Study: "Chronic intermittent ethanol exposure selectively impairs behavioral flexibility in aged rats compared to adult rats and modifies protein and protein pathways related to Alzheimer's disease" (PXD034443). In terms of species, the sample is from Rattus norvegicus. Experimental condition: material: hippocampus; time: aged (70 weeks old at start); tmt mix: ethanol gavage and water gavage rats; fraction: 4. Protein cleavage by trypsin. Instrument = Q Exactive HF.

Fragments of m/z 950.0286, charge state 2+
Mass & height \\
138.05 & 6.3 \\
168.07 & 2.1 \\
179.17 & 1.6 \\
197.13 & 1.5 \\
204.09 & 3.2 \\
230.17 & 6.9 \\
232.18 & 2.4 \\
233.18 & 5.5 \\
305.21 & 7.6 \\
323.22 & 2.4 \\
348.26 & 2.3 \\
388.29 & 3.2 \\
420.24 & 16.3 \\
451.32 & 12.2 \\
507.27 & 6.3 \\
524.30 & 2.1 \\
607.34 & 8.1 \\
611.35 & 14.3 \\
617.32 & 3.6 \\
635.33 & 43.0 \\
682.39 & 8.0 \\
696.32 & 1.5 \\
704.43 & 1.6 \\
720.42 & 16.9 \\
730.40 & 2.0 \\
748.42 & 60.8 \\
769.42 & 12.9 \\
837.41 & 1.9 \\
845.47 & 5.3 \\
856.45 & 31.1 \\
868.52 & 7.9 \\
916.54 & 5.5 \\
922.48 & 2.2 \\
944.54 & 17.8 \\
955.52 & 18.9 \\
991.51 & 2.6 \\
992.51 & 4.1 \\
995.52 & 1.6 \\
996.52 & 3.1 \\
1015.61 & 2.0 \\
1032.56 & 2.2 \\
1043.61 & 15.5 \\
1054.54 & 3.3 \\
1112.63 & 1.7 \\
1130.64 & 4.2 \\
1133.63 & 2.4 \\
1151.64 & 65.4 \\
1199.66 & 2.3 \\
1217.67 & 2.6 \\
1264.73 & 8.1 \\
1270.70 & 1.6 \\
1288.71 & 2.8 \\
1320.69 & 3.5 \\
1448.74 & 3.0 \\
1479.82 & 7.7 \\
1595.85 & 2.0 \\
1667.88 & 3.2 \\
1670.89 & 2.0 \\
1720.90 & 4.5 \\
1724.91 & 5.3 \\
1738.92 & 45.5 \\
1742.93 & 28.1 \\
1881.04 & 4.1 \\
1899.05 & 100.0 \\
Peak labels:
m/z 451.32: y1 +K[+304.2071]
m/z 1151.64: y7
m/z 1264.73: y8 +L
m/z 1479.82: y10 +SQ
m/z 420.24: b1 +[+304.2071]-D
m/z 507.27: b2 +S
m/z 635.33: b3 +Q
m/z 748.42: b4 +L
m/z 1448.74: b10
m/z 1133.63: y7-H2O
m/z 617.32: b3-H2O
m/z 730.40: b4-H2O
m/z 607.34: a3
m/z 720.42: a4
m/z 1899.05: precursor
m/z 305.21: intact tag
Rank 1: [+304.2071]-DSQLQEMAQLK[+304.2071]
Posterior probability: 98%
Modified residues: a TMTpro tag on the N-terminus and a TMTpro tag on K11 | Molecular formula: C69[13C]14H141N17[15N]4O26S | Calculated monoisotopic mass: 1898.0428 Da | Precursor mass error: -0.1 ppm | Cleavages seen: 5 of 10 | Termini: one end was not made by the enzyme